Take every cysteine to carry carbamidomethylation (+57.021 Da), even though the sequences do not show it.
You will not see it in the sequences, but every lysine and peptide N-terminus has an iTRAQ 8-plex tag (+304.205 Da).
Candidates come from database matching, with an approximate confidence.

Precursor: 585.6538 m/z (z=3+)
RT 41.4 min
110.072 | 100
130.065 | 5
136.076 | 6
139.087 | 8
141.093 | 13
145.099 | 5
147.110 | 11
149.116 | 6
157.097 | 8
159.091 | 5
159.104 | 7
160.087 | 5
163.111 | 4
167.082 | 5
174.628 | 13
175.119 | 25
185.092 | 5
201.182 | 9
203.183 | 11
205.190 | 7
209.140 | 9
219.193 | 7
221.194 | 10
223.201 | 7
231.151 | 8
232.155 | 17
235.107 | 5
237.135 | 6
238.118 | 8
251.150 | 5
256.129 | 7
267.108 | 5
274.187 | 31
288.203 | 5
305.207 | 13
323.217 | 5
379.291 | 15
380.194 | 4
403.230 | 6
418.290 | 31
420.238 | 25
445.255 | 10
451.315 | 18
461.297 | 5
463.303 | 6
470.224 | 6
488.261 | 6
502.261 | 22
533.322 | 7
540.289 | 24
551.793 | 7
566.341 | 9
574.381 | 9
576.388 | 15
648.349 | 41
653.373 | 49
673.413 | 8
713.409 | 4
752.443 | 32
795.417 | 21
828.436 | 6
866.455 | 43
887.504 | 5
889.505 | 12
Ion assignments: 110.07 immonium H; 175.12 y1; 209.14 int HV-CO; 237.14 int HV; 251.15 int IH; 267.11 int HE; 274.19 y2; 380.19 int IHE; 403.23 y3; 420.24 b1; 445.26 y7++; 502.26 b6++; 533.32 b2; 540.29 y4; 551.79 b7++; 648.35 b3; 653.37 y5; 752.44 y6; 795.42 b4; 866.46 b5; 889.51 y7
Peptide matches:
1. DIDFAHVIHEVR (confidence 99%)
PTMs: only the fixed ones | Monoisotopic mass: 1753.9418 Da | Precursor mass error: -1.3 ppm | Backbone bonds with an ion: 11 of 11 | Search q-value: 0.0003 | Source protein: Endoplasmic reticulum-Golgi intermediate compartment protein 1 (C7M84_014981, A0A423SS11) | Neutral mass: 1753.940 Da | Order not fixed by the main ion series: none

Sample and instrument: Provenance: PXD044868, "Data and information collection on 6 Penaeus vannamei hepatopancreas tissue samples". The sample originates from Penaeus vannamei. Sample details: material: hepatopancreas; treatment: white spot syndrome virus infection; time: 12 h post infection. The protease used was trypsin. Spectra were acquired on Q Exactive HF.